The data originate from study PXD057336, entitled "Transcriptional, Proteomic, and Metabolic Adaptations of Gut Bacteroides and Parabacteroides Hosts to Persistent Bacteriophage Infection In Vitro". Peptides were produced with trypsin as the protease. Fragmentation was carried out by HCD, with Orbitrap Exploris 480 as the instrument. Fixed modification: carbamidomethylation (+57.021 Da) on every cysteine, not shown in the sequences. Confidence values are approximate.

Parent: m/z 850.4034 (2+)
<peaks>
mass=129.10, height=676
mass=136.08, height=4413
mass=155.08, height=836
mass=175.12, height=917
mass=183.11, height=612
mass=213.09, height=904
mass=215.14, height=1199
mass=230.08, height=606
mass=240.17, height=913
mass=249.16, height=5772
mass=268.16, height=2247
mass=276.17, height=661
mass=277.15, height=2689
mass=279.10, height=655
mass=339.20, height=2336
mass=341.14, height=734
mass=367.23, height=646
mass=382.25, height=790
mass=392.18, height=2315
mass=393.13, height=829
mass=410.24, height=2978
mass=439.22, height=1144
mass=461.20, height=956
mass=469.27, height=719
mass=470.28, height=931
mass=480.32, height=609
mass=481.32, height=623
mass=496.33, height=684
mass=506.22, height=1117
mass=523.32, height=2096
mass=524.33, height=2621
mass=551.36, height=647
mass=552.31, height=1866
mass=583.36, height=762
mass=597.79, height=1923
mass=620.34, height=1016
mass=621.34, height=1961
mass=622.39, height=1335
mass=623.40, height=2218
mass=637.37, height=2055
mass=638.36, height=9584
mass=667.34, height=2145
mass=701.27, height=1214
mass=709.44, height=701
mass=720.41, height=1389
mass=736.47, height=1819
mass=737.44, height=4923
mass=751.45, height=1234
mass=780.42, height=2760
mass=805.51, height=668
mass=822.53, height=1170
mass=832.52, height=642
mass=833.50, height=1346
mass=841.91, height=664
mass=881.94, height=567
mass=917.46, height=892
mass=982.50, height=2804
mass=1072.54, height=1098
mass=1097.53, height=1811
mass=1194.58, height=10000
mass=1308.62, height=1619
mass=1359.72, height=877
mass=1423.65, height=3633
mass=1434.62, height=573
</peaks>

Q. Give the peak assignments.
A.
ion	m/z
imm Y	136.08
y1	175.12
int. PD	213.09
int. DN	230.08
a2	249.16
y2	276.17
b2	277.15
int. YD	279.10
b3	392.18
b4	506.22
y4	552.31
y10++	597.79
y5	667.34
b6-NH3	701.27
y6	780.42
y8	982.50
y9	1097.53
y10	1194.58
y11	1308.62
y12	1423.65

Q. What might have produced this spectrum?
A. IYDNPDMALDLYTR
Match confidence: 99%

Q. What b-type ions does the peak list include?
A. b2, b3 and b4.

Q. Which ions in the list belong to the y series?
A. y1, y2, y4, y5, y6, y8, y9, y10, y11 and y12.